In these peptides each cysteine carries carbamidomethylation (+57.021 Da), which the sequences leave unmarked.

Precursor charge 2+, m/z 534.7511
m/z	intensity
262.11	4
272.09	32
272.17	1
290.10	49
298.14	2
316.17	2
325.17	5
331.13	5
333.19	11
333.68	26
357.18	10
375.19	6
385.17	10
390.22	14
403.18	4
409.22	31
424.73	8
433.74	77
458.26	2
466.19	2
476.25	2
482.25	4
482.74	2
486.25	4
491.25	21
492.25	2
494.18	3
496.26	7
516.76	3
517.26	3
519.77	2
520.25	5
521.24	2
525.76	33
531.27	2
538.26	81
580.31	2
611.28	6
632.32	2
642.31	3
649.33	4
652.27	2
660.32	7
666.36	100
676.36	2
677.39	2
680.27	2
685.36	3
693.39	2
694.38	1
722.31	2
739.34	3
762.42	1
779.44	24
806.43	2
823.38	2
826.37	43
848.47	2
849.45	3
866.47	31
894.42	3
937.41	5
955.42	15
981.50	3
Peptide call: LESQDYWK
Est. probability: 90%
Mods: none
Formula: C49H69N11O16
Monoisotopic mass: 1067.4924 Da
Error: -4.4 ppm
Explained intensity: 13%
Backbone bonds with an ion: 6 of 7
Source protein: Cyclic nucleotide-binding domain protein (MXAN_6248, Q1CYZ6)
Residues: 169-176
Observed mass: 1067.488 Da
Residues the ladder does not order: W7-K8
Assignments:
262.11	4	n/a
272.09	32	n/a
272.17	1	n/a
290.10	49	n/a
298.14	2	n/a
316.17	2	y(2)-NH3
325.17	5	n/a
331.13	5	n/a
333.19	11	y(2)
333.68	26	n/a
357.18	10	n/a
375.19	6	n/a
385.17	10	n/a
390.22	14	n/a
403.18	4	n/a
409.22	31	n/a
424.73	8	n/a
433.74	77	n/a
458.26	2	n/a
466.19	2	n/a
476.25	2	n/a
482.25	4	n/a
482.74	2	n/a
486.25	4	n/a
491.25	21	n/a
492.25	2	n/a
494.18	3	n/a
496.26	7	y(3)
516.76	3	n/a
517.26	3	n/a
519.77	2	n/a
520.25	5	n/a
521.24	2	n/a
525.76	33	n/a
531.27	2	n/a
538.26	81	n/a
580.31	2	n/a
611.28	6	y(4)
632.32	2	n/a
642.31	3	n/a
649.33	4	n/a
652.27	2	n/a
660.32	7	n/a
666.36	100	n/a
676.36	2	n/a
677.39	2	n/a
680.27	2	n/a
685.36	3	n/a
693.39	2	n/a
694.38	1	n/a
722.31	2	y(5)-NH3
739.34	3	y(5)
762.42	1	n/a
779.44	24	n/a
806.43	2	n/a
823.38	2	n/a
826.37	43	y(6)
848.47	2	n/a
849.45	3	n/a
866.47	31	n/a
894.42	3	n/a
937.41	5	y(7)-H2O
955.42	15	y(7)
981.50	3	n/a

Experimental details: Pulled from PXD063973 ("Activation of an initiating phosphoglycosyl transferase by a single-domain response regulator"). Species: Myxococcus xanthus DK 1622. Sample conditions: strain: DK1622 background; material: cells. Protease for the digest: trypsin. MS instrument: Orbitrap Exploris 480 | fragmentation: HCD.